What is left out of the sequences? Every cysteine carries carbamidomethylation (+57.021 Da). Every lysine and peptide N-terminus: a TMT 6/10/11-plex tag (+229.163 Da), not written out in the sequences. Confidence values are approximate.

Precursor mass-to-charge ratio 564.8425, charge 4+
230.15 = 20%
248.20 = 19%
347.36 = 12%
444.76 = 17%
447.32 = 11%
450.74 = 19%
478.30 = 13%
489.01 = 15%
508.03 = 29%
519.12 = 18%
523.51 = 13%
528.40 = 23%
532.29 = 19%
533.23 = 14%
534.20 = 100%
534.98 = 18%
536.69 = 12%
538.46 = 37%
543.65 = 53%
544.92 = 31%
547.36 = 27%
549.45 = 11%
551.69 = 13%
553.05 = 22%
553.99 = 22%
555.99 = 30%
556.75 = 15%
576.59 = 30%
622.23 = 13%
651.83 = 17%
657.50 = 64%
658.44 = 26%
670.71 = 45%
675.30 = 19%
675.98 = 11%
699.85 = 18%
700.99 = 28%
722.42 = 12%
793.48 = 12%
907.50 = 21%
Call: FTPFANPTHKPLAK (confidence 0.99)
Elemental formula: C99[13C]12H173N22[15N]3O24
Precursor error: +0.4 ppm
Measured neutral mass: 2255.341 Da
Peak assignments: 447.32 [y2] | 450.74 [y8^3+] | 478.30 [b2] | 508.03 [y5^2+] | 534.20 [b10^3+] | 547.36 [a3] | 576.59 [y6^2+] | 657.50 [y4] | 658.44 [y4 isotope] | 675.30 [y8^2+] | 722.42 [b4] | 793.48 [b5] | 907.50 [b6]

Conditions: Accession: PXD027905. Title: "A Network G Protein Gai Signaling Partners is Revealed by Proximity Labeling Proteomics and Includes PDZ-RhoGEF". Biological source: Homo sapiens. For digestion, trypsin was used. Acquisition: CID on Orbitrap Fusion. MS2 resolution: low (0.5 m/z tolerance).